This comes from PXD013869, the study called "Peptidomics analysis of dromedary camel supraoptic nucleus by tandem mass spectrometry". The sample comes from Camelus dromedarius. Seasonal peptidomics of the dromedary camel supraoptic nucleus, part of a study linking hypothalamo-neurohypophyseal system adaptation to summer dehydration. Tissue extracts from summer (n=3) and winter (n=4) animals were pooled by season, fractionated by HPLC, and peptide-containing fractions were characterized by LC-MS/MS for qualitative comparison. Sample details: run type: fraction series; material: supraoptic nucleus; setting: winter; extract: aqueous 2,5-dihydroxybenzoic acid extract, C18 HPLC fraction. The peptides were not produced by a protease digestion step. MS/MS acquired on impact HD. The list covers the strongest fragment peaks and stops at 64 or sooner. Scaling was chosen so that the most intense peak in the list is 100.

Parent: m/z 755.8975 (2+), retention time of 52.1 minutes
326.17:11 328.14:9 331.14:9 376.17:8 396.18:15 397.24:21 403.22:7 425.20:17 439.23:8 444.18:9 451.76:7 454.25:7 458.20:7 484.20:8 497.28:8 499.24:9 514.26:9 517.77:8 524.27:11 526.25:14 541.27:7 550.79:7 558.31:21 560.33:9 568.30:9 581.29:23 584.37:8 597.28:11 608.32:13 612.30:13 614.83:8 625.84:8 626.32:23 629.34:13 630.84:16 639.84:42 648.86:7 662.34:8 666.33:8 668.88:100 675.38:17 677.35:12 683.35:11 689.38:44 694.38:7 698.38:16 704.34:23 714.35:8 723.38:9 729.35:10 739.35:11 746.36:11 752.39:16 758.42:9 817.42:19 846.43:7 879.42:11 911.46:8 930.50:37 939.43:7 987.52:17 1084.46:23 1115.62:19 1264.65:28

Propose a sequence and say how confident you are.
LFRDGDILGKYVD, probability 99%

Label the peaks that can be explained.
y3 396.18
y4 524.27
y5 581.29
y6 694.38
b6 704.34
b7 817.42
b8 930.50
b9 987.52
b10 1115.62
b10 2+ 558.31
b11 2+ 639.84
b12 2+ 689.38
y6-NH3 677.35
b11-H2O 2+ 630.84

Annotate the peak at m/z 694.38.
The peak at m/z 694.38 is assigned to y6, which represents the last 6 residues (LGKYVD), charge 1+.

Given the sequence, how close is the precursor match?
The error is -1.5 ppm relative to the theoretical m/z of 755.8986.